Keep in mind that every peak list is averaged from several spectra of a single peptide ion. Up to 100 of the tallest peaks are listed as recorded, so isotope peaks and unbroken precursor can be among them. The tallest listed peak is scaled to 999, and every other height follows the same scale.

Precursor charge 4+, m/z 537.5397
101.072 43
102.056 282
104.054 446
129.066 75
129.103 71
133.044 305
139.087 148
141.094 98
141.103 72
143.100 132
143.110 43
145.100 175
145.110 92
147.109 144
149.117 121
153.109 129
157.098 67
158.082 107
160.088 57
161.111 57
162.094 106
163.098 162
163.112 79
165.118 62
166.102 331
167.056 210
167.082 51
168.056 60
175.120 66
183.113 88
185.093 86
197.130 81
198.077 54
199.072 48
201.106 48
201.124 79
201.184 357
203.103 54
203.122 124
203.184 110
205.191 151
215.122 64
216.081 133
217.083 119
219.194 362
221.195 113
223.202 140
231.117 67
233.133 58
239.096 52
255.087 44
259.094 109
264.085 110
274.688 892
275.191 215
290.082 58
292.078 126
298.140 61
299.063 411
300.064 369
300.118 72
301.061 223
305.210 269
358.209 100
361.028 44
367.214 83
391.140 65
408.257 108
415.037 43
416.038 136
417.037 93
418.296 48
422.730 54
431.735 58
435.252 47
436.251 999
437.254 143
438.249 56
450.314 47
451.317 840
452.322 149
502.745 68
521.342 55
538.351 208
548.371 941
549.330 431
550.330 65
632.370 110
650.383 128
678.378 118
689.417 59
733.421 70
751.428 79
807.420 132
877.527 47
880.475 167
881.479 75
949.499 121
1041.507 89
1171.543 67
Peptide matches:
1. [iTRAQ8plex]-MITTEC[Carbamidomethyl]MVTDLPK[iTRAQ8plex] 99%
PTMs: an iTRAQ 8-plex tag on the N-terminus, carbamidomethylation on C6 and an iTRAQ 8-plex tag on K13
Chemical formula: C78[13C]14H159N21[15N]2O28S3
Calculated mass: 2146.1297 Da
Share of listed intensity explained: 42%
Protein: Chaperonin GroEL (groEL, P0A6F5)
Position in protein: 514-526
Residues the ladder does not order: I2-T3, C6-M7, T9-L11
Peaks accounted for: 102.056 imm E | 104.054 imm M | 133.044 imm C(cam) | 274.688 y2^2 | 275.191 y2^2+i | 305.210 intact tag | 391.140 int(C[Carbamidomethyl]MV) | 408.257 a1 | 436.251 b1 | 437.254 b1+i | 451.317 y1 | 452.322 y1+i | 521.342 a2 | 548.371 y2 | 632.370 b3-H2O | 650.383 b3 | 733.421 b4-H2O | 751.428 b4 | 877.527 y5 | 880.475 b5 | 881.479 b5+i | 1171.543 b7

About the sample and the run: The sample comes from Escherichia coli. MS2 fragmentation method: HCD.